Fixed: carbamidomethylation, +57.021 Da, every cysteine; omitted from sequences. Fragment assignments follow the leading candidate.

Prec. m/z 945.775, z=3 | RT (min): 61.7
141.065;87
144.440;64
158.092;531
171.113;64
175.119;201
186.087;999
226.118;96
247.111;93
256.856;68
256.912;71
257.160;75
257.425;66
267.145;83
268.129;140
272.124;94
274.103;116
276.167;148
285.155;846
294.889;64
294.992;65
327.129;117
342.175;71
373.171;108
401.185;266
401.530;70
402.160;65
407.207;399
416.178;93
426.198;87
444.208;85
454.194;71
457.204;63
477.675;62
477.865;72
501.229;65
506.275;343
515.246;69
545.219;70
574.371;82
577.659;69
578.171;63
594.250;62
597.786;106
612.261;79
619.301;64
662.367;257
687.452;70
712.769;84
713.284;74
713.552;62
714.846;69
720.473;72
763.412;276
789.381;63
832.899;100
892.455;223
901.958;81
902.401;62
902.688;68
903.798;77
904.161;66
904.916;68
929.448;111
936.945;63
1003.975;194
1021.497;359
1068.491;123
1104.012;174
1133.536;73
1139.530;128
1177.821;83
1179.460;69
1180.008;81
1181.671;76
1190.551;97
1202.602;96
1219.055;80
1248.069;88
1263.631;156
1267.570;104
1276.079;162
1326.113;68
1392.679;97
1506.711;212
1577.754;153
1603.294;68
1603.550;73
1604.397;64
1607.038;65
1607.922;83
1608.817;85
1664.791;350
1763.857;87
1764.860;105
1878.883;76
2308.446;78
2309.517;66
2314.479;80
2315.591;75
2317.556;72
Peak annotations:
- 175.119: y1 +R
- 276.167: y2 +T
- 407.207: y3 +M
- 506.275: y4 +V
- 662.367: y6 +GV
- 763.412: y7 +T
- 892.455: y8 +E
- 1021.497: y9 +E
- 1263.631: y10 +K[GG]
- 1392.679: y11 +E
- 1506.711: y12 +N
- 1577.754: y13 +A
- 789.381: y13²⁺
- 1664.791: y14 +S
- 832.899: y14²⁺
- 1763.857: y15 +V
- 1878.883: y16 +D
- 1003.975: y18²⁺ +GA
- 1068.491: y19²⁺ +E
- 1104.012: y20²⁺ +A
- 1139.530: y21²⁺ +A
- 1276.079: y24²⁺ +GDT
- 186.087: b2 +NA
- 285.155: b3 +V
- 342.175: b4 +G
- 457.204: b5 +D
- 1267.570: y24-NH3²⁺
- 267.145: b3-H2O
- 268.129: b3-NH3
- 612.261: b7-NH3
- 158.092: a2
- 257.160: a3
- 171.113: internal AV
- 272.124: internal VGD
- 274.103: internal GDT
- 373.171: internal VGDT
- 402.160: internal SANE
- 501.229: internal EK[GG]E
- 1764.860: y15 isotope
Ranked matches:
  NAVGDTAAEGADVSANEK[GG]EETGVVMTR 99%
Calculated mass: 2834.2988 Da
Backbone bonds with an ion: 23 of 26
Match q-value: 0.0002
Species: Phaffia rhodozyma
Measured neutral mass: 2834.303 Da

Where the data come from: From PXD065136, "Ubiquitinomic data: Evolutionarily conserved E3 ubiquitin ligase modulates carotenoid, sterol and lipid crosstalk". The sample comes from Phaffia rhodozyma. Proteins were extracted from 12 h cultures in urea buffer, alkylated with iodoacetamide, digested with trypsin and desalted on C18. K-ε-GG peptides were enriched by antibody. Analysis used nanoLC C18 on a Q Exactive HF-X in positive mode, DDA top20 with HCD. Recorded for this sample: strain: CBS 6938; material: cells; time: 12 h culture; extract: K-ε-GG ubiquitin remnant peptide enrichment. Enzyme: trypsin. Mass spectrometer: Q Exactive HF-X. Fragmentation method: HCD.